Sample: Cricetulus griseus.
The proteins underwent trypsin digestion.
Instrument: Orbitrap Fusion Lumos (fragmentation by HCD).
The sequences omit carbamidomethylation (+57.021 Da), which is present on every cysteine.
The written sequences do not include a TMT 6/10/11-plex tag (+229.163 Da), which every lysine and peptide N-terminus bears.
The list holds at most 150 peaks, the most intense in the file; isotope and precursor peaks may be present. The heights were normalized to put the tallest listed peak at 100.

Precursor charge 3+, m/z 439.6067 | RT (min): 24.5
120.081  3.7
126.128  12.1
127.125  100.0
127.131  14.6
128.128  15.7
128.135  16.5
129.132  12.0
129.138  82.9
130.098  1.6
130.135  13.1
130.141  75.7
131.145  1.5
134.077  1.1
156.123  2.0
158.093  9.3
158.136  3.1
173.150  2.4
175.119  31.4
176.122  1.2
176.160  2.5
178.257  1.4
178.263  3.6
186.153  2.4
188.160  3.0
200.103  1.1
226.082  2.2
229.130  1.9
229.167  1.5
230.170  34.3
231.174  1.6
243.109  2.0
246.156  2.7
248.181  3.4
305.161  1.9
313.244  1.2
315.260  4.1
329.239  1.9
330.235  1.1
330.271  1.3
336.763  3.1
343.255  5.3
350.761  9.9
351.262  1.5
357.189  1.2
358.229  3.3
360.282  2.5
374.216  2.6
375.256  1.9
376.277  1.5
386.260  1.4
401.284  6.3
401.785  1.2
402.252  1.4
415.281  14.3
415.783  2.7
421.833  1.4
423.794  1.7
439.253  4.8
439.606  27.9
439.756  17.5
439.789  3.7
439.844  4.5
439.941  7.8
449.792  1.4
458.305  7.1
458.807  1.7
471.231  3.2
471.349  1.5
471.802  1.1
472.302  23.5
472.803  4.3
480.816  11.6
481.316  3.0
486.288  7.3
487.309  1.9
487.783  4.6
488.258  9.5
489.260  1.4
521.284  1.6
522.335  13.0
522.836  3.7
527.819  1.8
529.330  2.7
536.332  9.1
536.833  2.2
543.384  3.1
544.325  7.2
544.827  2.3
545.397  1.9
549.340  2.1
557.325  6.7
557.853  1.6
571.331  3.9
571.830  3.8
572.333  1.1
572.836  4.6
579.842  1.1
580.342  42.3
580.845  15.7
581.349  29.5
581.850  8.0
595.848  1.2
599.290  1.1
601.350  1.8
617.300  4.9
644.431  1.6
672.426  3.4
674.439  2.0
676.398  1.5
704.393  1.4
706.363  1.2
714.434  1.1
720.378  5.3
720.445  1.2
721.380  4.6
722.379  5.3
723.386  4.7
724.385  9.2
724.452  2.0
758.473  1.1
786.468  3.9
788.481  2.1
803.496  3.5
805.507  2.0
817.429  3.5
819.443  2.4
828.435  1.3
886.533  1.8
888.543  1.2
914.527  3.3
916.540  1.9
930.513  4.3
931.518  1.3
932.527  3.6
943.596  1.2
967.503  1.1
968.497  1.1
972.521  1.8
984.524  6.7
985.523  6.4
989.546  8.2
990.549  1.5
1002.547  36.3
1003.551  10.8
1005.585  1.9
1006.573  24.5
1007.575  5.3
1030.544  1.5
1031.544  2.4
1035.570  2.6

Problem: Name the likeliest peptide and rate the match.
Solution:
* LKENQAR | almost certain, 99%

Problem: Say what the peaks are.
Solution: y1 = 175.119 | y2 = 246.156 | y3 = 374.216 | y4 = 488.258 | y5 = 617.300 | y6++ = 487.783 | b1 = 343.255 | b2++ = 350.761 | b3++ = 415.281 | b4 = 943.596 | b4++ = 472.302 | b5++ = 536.332 | y1-NH3 = 158.093 | y2-NH3 = 229.130 | y3-NH3 = 357.189 | y4-NH3 = 471.231 | y5-H2O = 599.290 | b5-NH3++ = 527.819 | a1 = 315.260 | prec+++ = 439.606 | int KEN = 601.350 | whole tag = 230.170 | reporter ion = 126.128 | reporter ion = 127.125 | reporter ion = 127.131 | reporter ion = 128.128 | reporter ion = 128.135 | reporter ion = 129.132 | reporter ion = 129.138 | reporter ion = 130.135 | reporter ion = 130.141 | reporter ion = 131.145 | y1 13C = 176.122 | whole tag 13C = 231.174 | b2++ 13C = 351.262 | b3++ 13C = 415.783 | b4++ 13C = 472.803 | y4 13C = 489.260 | b5++ 13C = 536.833

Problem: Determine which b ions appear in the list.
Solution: b1, b2, b3, b4 and b5.

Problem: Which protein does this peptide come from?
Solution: Myosin-6 (LOC100770130, A0A9J7KBY1), residues 1109 to 1115 (shared; other genes: 1).

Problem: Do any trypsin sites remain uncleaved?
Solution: missed=1; after K2.

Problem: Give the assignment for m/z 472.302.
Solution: m/z 472.302 is due to b4++, that is, the first 4 residues (LKEN), charge 2+.